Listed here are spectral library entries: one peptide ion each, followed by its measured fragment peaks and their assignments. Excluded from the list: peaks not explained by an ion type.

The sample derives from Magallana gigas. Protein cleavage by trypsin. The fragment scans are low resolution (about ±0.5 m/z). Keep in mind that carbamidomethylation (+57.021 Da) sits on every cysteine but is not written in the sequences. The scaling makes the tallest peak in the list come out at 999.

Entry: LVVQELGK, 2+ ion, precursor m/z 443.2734
(185.1 205) [a2] (204.2 35) [y2]
(213.1 254) [b2] (312.3 30) [b3]
(317.3 88) [y3] (428.3 28) [y4-H2O]
(434.4 943) [precursor-H2O^2] (552.3 59) [b5-NH3]
(569.3 31) [b5] (574.3 104) [y5]
(575.3 32) [y5 13C] (673.4 999) [y6]
(674.4 267) [y6 13C] (682.4 45) [b6]
(683.4 20) [b6 13C] (739.5 22) [b7]
ID confidence: confident